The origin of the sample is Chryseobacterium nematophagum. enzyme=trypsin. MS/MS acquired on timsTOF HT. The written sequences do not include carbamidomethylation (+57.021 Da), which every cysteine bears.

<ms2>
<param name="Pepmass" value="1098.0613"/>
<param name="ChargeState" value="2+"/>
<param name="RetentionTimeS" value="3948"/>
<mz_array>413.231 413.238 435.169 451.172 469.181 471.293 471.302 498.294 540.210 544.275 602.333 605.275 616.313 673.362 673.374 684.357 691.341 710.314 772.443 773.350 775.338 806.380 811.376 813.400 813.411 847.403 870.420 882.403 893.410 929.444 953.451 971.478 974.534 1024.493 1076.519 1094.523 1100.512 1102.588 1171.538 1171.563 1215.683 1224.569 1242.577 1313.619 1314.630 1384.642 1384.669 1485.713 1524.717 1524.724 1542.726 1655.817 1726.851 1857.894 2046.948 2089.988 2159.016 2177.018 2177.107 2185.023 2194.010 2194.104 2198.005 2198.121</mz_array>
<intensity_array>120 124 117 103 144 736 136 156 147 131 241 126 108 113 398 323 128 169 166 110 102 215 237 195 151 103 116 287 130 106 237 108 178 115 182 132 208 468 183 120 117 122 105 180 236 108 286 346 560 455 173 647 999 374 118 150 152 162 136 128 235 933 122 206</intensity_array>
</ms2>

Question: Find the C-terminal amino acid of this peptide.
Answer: Lysine (K)

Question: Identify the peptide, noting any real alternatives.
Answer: {"GLLEMFDSSIGATTVAMPLGGK": "99%"}

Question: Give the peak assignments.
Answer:
471.293,y5+
1102.588,y12+
673.374,y7+
602.333,y6+
806.380,b7+
974.534,y10+
772.443,y8+
544.275,b5+
893.410,b8+
691.341,b6+
413.238,b4+
1215.683,y13+